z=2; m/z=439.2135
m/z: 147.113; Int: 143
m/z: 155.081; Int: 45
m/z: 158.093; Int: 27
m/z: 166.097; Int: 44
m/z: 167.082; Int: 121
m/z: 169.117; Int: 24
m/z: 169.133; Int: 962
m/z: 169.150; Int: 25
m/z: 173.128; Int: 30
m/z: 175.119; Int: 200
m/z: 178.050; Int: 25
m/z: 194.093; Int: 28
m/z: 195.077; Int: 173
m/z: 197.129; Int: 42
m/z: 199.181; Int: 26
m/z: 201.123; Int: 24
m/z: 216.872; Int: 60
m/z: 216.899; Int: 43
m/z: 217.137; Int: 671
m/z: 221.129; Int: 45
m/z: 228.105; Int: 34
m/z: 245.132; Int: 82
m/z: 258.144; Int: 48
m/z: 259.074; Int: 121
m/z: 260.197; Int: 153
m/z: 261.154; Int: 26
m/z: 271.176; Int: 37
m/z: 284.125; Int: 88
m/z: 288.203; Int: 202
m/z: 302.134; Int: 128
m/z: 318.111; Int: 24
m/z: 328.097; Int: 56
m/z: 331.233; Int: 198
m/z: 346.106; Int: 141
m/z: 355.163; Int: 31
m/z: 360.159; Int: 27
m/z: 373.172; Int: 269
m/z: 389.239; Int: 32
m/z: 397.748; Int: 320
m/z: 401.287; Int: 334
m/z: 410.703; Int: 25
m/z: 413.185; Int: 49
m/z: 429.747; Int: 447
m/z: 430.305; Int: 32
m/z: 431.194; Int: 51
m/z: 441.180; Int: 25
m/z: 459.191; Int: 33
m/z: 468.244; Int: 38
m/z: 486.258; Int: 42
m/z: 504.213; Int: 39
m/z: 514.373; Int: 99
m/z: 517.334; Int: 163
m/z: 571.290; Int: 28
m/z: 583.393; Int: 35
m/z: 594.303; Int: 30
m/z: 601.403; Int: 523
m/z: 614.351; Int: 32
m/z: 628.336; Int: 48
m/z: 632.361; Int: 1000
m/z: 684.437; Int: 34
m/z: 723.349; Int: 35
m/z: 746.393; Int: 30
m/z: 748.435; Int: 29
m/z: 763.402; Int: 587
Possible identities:
1) GPEFWNK, probability 90%
Mods: none
Formula: C42H56N10O11
Calculated mass: 876.4130 Da
Precursor error: -0.6 ppm
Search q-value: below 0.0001
Protein: Ufm1-specific protease 2 (UFSP2, E1BK69)
Protein positions: 448-454
Precursor neutral mass: 876.412 Da
Residues whose order the peaks leave open: none
Fragment ions:
y1+	147.113
y2+	261.154
y4+	594.303
y5+	723.349
y6++	410.703
b2+	155.081
b3+	284.125
b4+	431.194
b4-H2O+	413.185
Likely co-fragmented peptide: QM[Oxidation]SLLLR, 2+, precursor 438.75. Ions: y1+ 175.119, y2+ 288.203, y3+ 401.287, y4+ 514.373, y5+ 601.403, y6+ 748.435

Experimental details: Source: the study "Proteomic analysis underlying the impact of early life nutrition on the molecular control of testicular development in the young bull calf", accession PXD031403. Organism(s): Bos taurus. The sample: material: testes parenchyma. Proteolysis was carried out with trypsin. Fragmentation was carried out by HCD, with Q Exactive as the instrument.